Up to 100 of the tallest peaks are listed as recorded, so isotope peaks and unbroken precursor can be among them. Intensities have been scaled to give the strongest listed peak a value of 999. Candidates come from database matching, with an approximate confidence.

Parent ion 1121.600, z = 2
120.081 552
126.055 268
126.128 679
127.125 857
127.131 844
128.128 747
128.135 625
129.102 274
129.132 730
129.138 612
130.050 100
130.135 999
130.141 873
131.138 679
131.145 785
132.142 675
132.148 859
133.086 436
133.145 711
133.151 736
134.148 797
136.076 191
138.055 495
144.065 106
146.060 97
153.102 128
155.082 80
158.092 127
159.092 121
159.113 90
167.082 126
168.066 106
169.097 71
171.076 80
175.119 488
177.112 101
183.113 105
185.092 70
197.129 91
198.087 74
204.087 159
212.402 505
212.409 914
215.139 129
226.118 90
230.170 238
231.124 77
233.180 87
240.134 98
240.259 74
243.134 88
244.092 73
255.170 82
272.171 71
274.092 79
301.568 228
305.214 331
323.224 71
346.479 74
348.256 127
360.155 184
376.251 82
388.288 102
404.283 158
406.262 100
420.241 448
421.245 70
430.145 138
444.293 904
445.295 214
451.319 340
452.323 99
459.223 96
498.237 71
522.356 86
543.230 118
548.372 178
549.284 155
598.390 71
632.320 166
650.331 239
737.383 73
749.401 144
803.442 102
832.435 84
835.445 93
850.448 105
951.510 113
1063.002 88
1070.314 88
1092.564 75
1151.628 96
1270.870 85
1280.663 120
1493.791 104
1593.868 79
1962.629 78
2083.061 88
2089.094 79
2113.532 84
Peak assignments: 120.081 [immonium F], 126.128 [tag reporter], 127.125 [tag reporter], 127.131 [tag reporter], 128.128 [tag reporter], 128.135 [tag reporter], 129.132 [tag reporter], 129.138 [tag reporter], 130.135 [tag reporter], 130.141 [tag reporter], 131.138 [tag reporter], 131.145 [tag reporter], 132.142 [tag reporter], 132.148 [tag reporter], 133.145 [tag reporter], 133.151 [tag reporter], 134.148 [tag reporter], 158.092 [y1-NH3+], 175.119 [y1+], 305.214 [intact tag], 360.155 [int PFD], 420.241 [b1+], 421.245 [b1+ isotope], 444.293 [y4+], 445.295 [y4+ isotope], 459.223 [int PFDV], 549.284 [b2+], 632.320 [b3-H2O+], 650.331 [b3+], 749.401 [b4+], 803.442 [y7+], 832.435 [b5-H2O+], 850.448 [b5+], 1493.791 [y13+]
Best match: (+304.21)-DETVTIETVFPFDVAVR
Confidence: 99%
Formula: C96[13C]7H161N21[15N]2O32
Monoisotopic mass: 2241.1854 Da
Matched intensity: 64%
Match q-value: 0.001
Residues the ladder does not order: I6-F10, P11-D13, V14-V16

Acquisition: Derived from Rattus norvegicus. The sample: material: whole brain. The enzyme used for digestion was trypsin. MS2 spectra: HCD, acquired on Orbitrap Fusion.